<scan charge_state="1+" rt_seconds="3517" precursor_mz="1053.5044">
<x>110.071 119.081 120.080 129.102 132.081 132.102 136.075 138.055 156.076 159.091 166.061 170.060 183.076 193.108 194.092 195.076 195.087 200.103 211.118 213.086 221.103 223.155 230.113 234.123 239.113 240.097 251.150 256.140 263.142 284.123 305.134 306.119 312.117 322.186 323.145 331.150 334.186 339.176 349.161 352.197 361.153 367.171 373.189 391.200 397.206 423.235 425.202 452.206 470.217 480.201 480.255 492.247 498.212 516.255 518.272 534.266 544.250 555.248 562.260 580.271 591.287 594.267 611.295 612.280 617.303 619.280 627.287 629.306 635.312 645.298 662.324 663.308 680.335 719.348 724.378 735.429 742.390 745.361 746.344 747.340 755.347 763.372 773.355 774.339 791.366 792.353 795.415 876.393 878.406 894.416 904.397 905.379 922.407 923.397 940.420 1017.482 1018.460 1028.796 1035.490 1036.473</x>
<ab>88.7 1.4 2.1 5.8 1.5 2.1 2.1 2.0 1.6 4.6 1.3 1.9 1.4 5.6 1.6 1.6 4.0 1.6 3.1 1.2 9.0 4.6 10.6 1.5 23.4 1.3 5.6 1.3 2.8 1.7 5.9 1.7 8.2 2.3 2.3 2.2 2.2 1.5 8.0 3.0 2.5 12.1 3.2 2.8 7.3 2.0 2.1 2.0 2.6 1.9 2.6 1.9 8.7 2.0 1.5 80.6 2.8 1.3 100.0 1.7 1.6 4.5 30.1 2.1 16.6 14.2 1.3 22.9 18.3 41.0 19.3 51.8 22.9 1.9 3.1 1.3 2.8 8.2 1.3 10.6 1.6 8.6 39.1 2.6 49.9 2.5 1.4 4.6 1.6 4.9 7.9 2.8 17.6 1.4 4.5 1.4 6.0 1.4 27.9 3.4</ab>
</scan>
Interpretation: [Gln->pyro-Glu]-QEALHTQML (confidence 99%)
PTMs: cyclisation to pyroglutamate on the N-terminus
Formula: C45H72N12O15S
Mass error: +1.0 ppm
Share of listed intensity explained: 79%
Organism: Homo sapiens
Observed mass: 1052.497 Da
Stretches of unproven order: Q1-A3
Annotated peaks: 110.071 imm H | 132.102 y1 | 211.118 HT-CO internal | 213.086 a2 | 221.103 HT-H2O internal | 223.155 LH-CO internal | 230.113 TQ internal | 239.113 HT internal | 251.150 LH internal | 263.142 y2 | 284.123 a3 | 312.117 b3 | 322.186 ALH internal | 334.186 LHT-H2O internal | 349.161 HTQ-H2O internal | 352.197 LHT internal | 361.153 TQM internal | 367.171 HTQ internal | 373.189 y3-H2O | 391.200 y3 | 397.206 a4 | 423.235 ALHT internal | 425.202 b4 | 480.255 LHTQ internal | 492.247 y4 | 498.212 HTQM internal | 534.266 a5 | 544.250 b5-H2O | 562.260 b5 | 611.295 y5-H2O | 612.280 y5-NH3 | 629.306 y5 | 635.312 a6 | 645.298 b6-H2O | 663.308 b6 | 724.378 y6-H2O | 742.390 y6 | 763.372 a7 | 773.355 b7-H2O | 774.339 b7-NH3 | 791.366 b7 | 795.415 y7-H2O | 894.416 a8 | 904.397 b8-H2O | 905.379 b8-NH3 | 922.407 b8 | 1035.490 p-H2O | 1036.473 p-NH3

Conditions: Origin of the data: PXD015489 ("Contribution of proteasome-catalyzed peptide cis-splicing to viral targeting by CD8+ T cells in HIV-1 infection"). Species: Homo sapiens. Recorded for this sample: strain: C8166; material: T cell line cells; treatment: uninfected; extract: HLA class I-bound peptides (W6/32 immunoprecipitation). Undigested sample; no protease applied. What were the spectra measured on? Orbitrap Fusion Lumos.